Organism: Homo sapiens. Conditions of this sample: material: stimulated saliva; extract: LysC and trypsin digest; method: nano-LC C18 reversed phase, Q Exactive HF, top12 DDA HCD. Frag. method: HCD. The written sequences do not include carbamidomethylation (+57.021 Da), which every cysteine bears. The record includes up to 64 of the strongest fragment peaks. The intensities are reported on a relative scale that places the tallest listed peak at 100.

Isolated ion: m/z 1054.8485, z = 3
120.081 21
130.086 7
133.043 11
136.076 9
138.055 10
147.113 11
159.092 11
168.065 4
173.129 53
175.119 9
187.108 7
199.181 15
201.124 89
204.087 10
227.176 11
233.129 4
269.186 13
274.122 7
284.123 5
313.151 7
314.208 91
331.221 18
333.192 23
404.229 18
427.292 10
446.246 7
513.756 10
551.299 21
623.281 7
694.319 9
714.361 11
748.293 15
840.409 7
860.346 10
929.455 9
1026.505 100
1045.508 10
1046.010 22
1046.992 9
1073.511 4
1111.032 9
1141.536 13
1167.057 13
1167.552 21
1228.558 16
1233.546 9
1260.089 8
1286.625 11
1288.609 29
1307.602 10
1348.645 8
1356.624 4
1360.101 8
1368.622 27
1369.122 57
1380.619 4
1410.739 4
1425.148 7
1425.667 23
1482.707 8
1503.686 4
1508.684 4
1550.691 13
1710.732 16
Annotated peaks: 147.113 (y1) | 333.192 (y2) | 404.229 (y3) | 551.299 (y4) | 714.361 (y5) | 929.455 (y8) | 1026.505 (y9) | 513.756 (y9^2) | 1141.536 (y10) | 1228.558 (y11) | 1356.624 (y12) | 1503.686 (y13) | 1045.508 (y18^2) | 1167.057 (y20^2) | 1260.089 (y21^2) | 1288.609 (y22^2) | 1368.622 (y23^2) | 1425.148 (y24^2) | 201.124 (b2) | 314.208 (b3) | 427.292 (b4) | 1073.511 (b9) | 1286.625 (b11) | 130.086 (y1-NH3) | 1360.101 (y23-NH3^2) | 173.129 (a2) | 199.181 (internal LL-CO) | 227.176 (internal LL) | 274.122 (internal IC) | 313.151 (internal PSGA) | 623.281 (internal PSGAYF) | 120.081 (imm F) | 133.043 (imm C(cam)) | 136.076 (imm Y) | 159.092 (imm W) | 1046.010 (y18^2 iso1) | 1167.552 (y20^2 iso1) | 1369.122 (y23^2 iso1)
Call: SLLICGWNEGRPYLFQSDPSGAYFAWK
P(correct): 0.99
Theoretical neutral mass: 3161.5069 Da
Precursor error: +5.3 ppm
Share of listed intensity explained: 77%
From protein: Proteasome subunit alpha type-2 (PSMA2, P25787)
Organism: Homo sapiens
Precursor neutral mass: 3161.524 Da
Residues the ladder does not order: S1-L2, N8-E9, G10-R11, P12-L14, S20-A22